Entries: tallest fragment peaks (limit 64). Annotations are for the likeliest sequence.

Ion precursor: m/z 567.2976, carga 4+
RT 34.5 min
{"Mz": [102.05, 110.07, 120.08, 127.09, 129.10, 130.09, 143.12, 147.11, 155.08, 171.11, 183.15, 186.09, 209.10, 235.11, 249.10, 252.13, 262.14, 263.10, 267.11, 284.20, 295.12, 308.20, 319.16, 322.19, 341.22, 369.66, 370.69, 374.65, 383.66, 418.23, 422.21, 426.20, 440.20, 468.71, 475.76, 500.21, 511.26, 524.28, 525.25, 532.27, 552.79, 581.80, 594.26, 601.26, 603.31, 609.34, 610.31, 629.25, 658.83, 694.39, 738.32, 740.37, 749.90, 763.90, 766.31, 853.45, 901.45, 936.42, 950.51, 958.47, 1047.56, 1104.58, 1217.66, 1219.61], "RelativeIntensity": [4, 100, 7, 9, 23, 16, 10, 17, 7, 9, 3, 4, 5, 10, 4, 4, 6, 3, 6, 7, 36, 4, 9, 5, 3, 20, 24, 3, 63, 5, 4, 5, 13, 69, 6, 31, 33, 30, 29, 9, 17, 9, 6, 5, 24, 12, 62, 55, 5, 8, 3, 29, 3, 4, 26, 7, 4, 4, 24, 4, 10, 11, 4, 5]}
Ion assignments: 147.11 -> y1 +K, 262.14 -> y2 +D, 319.16 -> y3 +G, 418.23 -> y4 +V, 532.27 -> y5 +N, 603.31 -> y6 +A, 740.37 -> y7 +H, 370.69 -> y7 2+, 853.45 -> y8 +I, 950.51 -> y9 +P, 475.76 -> y9 2+, 1047.56 -> y10 +P, 524.28 -> y10 2+, 1104.58 -> y11 +G, 552.79 -> y11 2+, 1217.66 -> y12 +L, 609.34 -> y12 2+, 694.39 -> y14 2+ +GI, 500.21 -> b4, 629.25 -> b5 +E, 766.31 -> b6 +H, 383.66 -> b6 2+, 440.20 -> b7 2+ +L, 936.42 -> b8 +G, 468.71 -> b8 2+, 525.25 -> b9 2+ +I, 581.80 -> b10 2+ +L, 1219.61 -> b11 +G, 610.31 -> b11 2+, 658.83 -> b12 2+ +P, 763.90 -> b14 2+ +PI, 129.10 -> y1-H2O, 130.09 -> y1-NH3, 374.65 -> b6-H2O 2+, 601.26 -> a5, 738.32 -> a6, 127.09 -> internal GP-CO, 143.12 -> internal LG-CO, 155.08 -> internal GP, 171.11 -> internal LG, 186.09 -> internal AN, 209.10 -> internal HA, 249.10 -> internal EH-H2O, 252.13 -> internal GPP, 267.11 -> internal EH, 284.20 -> internal LGI, 308.20 -> internal PPI, 322.19 -> internal IHA, 341.22 -> internal GILG, 422.21 -> internal HANV, 102.05 -> imm(E), 110.07 -> imm(H)
Leading candidate: (fo)-RAEDEHLGILGPPIHANVGDK
P(correct): 75%
Close rivals: none in contention
Measured neutral mass: 2265.161 Da

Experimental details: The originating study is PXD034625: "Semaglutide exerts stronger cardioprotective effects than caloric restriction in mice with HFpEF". Sample from Mus musculus. The sample: material: blood plasma. The peptides come from proteins digested with trypsin. Peptides were fragmented with HCD.